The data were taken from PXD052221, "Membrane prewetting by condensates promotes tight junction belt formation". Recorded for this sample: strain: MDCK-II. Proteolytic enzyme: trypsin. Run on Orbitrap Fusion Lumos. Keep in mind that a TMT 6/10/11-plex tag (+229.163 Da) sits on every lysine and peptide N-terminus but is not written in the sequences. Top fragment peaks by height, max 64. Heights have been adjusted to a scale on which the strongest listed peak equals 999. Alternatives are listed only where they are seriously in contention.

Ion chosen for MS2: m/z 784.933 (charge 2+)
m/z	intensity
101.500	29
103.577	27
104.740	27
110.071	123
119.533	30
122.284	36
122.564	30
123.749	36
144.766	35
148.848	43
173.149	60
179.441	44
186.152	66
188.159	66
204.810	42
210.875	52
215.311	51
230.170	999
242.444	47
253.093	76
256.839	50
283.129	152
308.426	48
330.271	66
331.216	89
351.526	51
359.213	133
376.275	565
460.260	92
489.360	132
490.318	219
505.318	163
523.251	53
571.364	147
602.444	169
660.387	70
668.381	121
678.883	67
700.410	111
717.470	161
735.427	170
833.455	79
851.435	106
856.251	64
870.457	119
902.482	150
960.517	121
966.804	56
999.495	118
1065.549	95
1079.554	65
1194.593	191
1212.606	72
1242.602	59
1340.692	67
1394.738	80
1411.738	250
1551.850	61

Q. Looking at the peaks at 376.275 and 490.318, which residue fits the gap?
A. The gap equals 114.043 and corresponds to asparagine (N), which has a residue mass of 114.043.

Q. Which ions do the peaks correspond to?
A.
| m/z | ion |
|---|---|
| 230.170 | whole tag |
| 331.216 | a1 |
| 359.213 | b1 |
| 376.275 | y1 |
| 460.260 | b2 |
| 490.318 | y2 |
| 833.455 | y5 |
| 851.435 | b5 |
| 1079.554 | b7 |

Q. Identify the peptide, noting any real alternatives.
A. ETYLDLDNK (confident)

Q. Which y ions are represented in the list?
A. y1, y2 and y5.

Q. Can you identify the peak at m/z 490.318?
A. The m/z 490.318 peak is y2, meaning the last 2 residues (NK), charge 1+.